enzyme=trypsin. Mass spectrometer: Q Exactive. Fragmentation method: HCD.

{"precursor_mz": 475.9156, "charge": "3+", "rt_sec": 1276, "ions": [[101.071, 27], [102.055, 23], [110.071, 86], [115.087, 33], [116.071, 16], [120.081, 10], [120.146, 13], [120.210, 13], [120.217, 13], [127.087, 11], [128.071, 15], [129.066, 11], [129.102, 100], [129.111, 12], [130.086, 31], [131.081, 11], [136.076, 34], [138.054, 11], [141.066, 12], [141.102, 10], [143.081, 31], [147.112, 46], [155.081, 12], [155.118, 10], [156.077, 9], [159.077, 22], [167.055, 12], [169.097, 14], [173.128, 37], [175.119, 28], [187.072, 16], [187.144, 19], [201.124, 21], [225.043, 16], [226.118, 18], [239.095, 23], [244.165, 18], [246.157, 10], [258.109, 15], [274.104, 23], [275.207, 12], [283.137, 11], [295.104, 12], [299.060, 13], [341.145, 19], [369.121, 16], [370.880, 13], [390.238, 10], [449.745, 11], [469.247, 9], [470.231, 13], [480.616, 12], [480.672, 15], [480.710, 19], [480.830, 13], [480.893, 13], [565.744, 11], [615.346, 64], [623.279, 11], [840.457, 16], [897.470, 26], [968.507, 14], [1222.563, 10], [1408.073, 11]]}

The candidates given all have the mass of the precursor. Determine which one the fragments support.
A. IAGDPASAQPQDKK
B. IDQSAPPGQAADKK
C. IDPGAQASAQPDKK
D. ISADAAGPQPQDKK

The answer is D, ISADAAGPQPQDKK.

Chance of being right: 99%
Annotated peaks:
147.112	y1
275.207	y2
390.238	y3
615.346	y5
840.457	y7
897.470	y8
968.507	y9
201.124	b2
129.102	y1-H2O
130.086	y1-NH3
173.128	a2
244.165	a3
226.118	internal-AGP
258.109	internal-ADA
274.104	internal-SAD
341.145	internal-PQD
101.071	immonium Q